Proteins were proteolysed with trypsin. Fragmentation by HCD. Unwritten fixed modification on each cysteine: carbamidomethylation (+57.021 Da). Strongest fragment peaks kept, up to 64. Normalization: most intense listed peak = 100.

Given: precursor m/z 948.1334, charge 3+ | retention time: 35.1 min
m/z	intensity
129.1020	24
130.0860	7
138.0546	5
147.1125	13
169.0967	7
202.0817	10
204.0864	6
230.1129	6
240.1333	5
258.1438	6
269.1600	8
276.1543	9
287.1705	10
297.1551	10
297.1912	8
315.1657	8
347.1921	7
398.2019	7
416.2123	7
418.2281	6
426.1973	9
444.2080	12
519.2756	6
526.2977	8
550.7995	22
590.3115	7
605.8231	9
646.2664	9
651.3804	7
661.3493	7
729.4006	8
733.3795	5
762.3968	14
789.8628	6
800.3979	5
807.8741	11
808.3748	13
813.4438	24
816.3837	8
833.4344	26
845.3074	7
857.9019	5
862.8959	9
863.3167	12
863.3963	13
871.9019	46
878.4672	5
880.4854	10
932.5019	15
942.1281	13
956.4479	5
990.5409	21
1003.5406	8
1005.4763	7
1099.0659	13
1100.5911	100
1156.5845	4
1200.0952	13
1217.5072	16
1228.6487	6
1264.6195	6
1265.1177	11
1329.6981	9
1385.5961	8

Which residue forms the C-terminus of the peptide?
Residue: lysine (K).

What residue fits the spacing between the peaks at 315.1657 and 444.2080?
The distance between the peaks is 129.0423, which fits the residue mass of glutamate (E), 129.0426.

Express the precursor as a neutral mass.
Take the m/z, subtract 1.00728, multiply what remains by 3, and you get 2841.378 Da.

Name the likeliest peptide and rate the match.
GGSLESDGCPKEPAKTQPAVATAATAAEK
Conf.: near certain

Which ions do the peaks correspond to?
129.1020	y1-H2O
130.0860	y1-NH3
147.1125	y1
169.0967	int(PA)
202.0817	b3
230.1129	int(TQ)
258.1438	y2-H2O
276.1543	y2
287.1705	a4
297.1551	b4-H2O
297.1912	int(PAK)
315.1657	b4
347.1921	y3
398.2019	int(TQPA)
416.2123	a5
418.2281	y4
426.1973	b5-H2O
444.2080	b5
519.2756	y5
526.2977	int(PAKTQ)
550.7995	y12²⁺
590.3115	y6
605.8231	y13-H2O²⁺
646.2664	b7
651.3804	int(PKEPAK)
661.3493	y7
729.4006	y15²⁺
762.3968	y8
807.8741	b16²⁺
808.3748	b16²⁺ isotope
813.4438	y17²⁺
833.4344	y9
845.3074	b9-H2O
862.8959	b17-H2O²⁺
863.3167	b9
863.3963	b17-NH3²⁺
871.9019	b17²⁺
932.5019	y10
942.1281	parent-H2O³⁺
990.5409	y20²⁺
1003.5406	y11
1005.4763	b20²⁺
1099.0659	y22²⁺
1100.5911	y12
1156.5845	y23²⁺
1200.0952	y24²⁺
1217.5072	b12
1228.6487	y13
1264.6195	y25²⁺
1265.1177	y25²⁺ isotope
1329.6981	y14
1385.5961	b14

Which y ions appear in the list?
y1, y2, y3, y4, y5, y6, y7, y8, y9, y10, y11, y12, y13, y14, y15, y17, y20, y22, y23, y24 and y25.